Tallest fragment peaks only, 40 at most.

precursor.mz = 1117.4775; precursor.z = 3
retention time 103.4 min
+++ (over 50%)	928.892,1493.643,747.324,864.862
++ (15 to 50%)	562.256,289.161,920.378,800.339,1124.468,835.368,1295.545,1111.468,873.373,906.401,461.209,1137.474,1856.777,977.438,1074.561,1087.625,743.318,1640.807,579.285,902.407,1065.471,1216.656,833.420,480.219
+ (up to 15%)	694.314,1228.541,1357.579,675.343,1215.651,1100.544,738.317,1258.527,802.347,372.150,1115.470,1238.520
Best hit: AAEAHVDAHYYEQNEQPTGTC[+57.0215]AAC[+57.0215]ITGDNR via the M+1 peak (prob. 90%)
PTMs: carbamidomethylation on C21 and carbamidomethylation on C24
Bond coverage: 21 of 29
Protein: Adenosine kinase (ADK, P55263)
Species: Homo sapiens
Order not fixed by the main ion series: A1-H5, A8-H9, P17-T18, G27-D28, N29-R30
Labelled peaks:
mz,ion
289.161,y2
372.150,int EQN
461.209,y4
480.219,b5
562.256,y5
579.285,b6
675.343,y6
694.314,b7
738.317,y14-H2O++
743.318,b13++
747.324,y14++
800.339,b14++
802.347,y15-H2O++
835.368,y7
864.862,b15++
902.407,b9
906.401,y8
920.378,b16-NH3++
928.892,b16++
977.438,y9
1065.471,b10
1111.468,prec-NH3+++
1137.474,y10
1228.541,b11
1238.520,y11
1295.545,y12
1357.579,b12
1493.643,y14
1856.777,b16

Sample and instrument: The sample under study is from Homo sapiens. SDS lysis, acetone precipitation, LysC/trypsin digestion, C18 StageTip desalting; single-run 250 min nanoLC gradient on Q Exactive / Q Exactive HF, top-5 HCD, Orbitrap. The sample: material: cell line; strain: 59M. Protease for the digest: trypsin. The method of fragmentation was HCD.